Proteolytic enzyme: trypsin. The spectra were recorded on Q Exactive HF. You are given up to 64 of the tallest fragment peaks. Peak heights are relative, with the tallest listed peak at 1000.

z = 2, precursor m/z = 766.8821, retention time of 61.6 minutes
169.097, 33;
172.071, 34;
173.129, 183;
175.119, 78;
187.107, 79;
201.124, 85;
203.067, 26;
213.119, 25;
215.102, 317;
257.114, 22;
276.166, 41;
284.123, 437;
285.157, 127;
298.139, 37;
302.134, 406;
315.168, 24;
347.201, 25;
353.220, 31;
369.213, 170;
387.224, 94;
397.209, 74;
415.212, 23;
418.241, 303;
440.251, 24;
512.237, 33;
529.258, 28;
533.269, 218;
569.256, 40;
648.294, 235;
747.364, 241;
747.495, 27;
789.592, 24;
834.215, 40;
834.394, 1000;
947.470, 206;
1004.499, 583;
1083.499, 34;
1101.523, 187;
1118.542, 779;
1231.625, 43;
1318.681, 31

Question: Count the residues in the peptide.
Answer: It contains 15 residues.

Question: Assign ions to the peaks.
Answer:
175.119  y1
276.166  y2
347.201  y3
418.241  y4
533.269  y5
648.294  y6
747.364  y7
834.394  y8
947.470  y9
1004.499  y10
1118.542  y11
1231.625  y12
215.102  b2
302.134  b3
529.258  b5
1101.523  y11-NH3
284.123  b3-H2O
397.209  b4-H2O
512.237  b5-NH3
569.256  b6-NH3
187.107  a2
172.071  internal NG
173.129  internal SI-CO
201.124  internal SI
203.067  internal DS
285.157  internal ING
315.168  internal SIN

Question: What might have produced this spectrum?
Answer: VDSINGLSVDDAATR
How sure: high

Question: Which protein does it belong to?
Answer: Transcription termination factor Rho (rho, A0A4Y4B8I8, Microbacterium maritypicum), residues 320 to 334; number of other genes with the same peptide: 1.

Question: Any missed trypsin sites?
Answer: Count: 0.